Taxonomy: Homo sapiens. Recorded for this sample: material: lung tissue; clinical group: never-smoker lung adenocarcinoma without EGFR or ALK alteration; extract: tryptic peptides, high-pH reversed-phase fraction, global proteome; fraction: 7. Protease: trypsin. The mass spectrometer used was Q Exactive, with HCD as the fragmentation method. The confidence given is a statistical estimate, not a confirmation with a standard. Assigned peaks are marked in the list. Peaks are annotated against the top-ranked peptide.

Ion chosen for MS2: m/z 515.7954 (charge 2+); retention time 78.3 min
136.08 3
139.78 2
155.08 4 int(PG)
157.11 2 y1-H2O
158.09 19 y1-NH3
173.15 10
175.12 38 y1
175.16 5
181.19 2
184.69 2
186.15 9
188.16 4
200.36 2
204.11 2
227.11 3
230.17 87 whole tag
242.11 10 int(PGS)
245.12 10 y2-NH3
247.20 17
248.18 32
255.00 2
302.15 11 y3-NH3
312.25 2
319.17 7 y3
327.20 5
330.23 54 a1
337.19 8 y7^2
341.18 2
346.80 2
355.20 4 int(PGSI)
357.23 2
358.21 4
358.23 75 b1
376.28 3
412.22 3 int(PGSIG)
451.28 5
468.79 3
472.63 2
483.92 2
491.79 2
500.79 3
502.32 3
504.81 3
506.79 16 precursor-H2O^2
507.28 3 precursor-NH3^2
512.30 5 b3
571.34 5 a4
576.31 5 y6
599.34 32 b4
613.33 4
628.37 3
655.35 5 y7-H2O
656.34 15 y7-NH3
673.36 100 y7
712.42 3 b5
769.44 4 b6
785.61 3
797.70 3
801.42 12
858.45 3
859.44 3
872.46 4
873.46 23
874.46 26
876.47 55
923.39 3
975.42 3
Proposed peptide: (+229.16)-QPGSIGSR
How sure: 0.99
PTMs: a TMT 6/10/11-plex tag on the N-terminus
Elemental formula: C40[13C]4H76N13[15N]O14
Monoisotopic mass: 1029.5770 Da
Error: -0.7 ppm
Bonds covered: 7 of 7
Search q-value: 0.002
Organism: Homo sapiens
Observed mass: 1029.576 Da
Residues the ladder does not order: none